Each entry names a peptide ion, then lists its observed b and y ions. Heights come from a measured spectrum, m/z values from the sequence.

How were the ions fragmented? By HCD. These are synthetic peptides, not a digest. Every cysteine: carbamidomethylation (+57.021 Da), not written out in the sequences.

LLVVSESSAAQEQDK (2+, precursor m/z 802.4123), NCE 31
147.113 Th, 5 = y1
227.175 Th, 100 = b2
262.140 Th, 8 = y2
326.244 Th, 39 = b3
390.198 Th, 5 = y3
425.312 Th, 6 = b4
482.223 Th, 1 = y9++
512.344 Th, 1 = b5
519.241 Th, 14 = y4
641.387 Th, 1 = b6
647.299 Th, 7 = y5
718.337 Th, 18 = y6
789.374 Th, 12 = y7
815.451 Th, 1 = b8
876.406 Th, 11 = y8
886.488 Th, 1 = b9
957.525 Th, 1 = b10
963.438 Th, 23 = y9
1085.584 Th, 1 = b11
1092.480 Th, 12 = y10
1179.512 Th, 38 = y11
1278.581 Th, 24 = y12
1377.649 Th, 9 = y13

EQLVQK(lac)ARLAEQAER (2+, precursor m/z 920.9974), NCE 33
175.119 Th, 77 = y1
304.162 Th, 12 = y2
375.199 Th, 21 = y3
470.261 Th, 19 = b4
503.257 Th, 40 = y4
632.300 Th, 48 = y5
703.337 Th, 100 = y6
816.421 Th, 96 = y7
972.522 Th, 3 = y8
1371.734 Th, 11 = y11

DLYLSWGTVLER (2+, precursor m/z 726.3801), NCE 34
175.119 Th, 27 = y1
229.118 Th, 38 = b2
304.162 Th, 6 = y2
392.182 Th, 23 = b3
417.246 Th, 7 = y3
505.266 Th, 2 = b4
516.314 Th, 4 = y4
617.362 Th, 5 = y5
674.383 Th, 42 = y6
860.462 Th, 44 = y7
947.495 Th, 100 = y8
1060.579 Th, 41 = y9
1223.642 Th, 12 = y10

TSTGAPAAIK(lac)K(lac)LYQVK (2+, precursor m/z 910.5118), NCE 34
147.113 Th, 20 = y1
189.087 Th, 13 = b2
246.181 Th, 18 = y2
290.135 Th, 2 = b3
347.156 Th, 7 = b4
374.240 Th, 15 = y3
418.193 Th, 14 = b5
537.303 Th, 44 = y4
586.283 Th, 4 = b7
650.387 Th, 33 = y5
657.320 Th, 2 = b8
701.919 Th, 26 = y11++
850.503 Th, 38 = y6
1050.619 Th, 55 = y7
1163.703 Th, 32 = y8
1234.741 Th, 35 = y9
1305.778 Th, 17 = y10
1402.830 Th, 100 = y11
1473.868 Th, 3 = y12
1530.889 Th, 4 = y13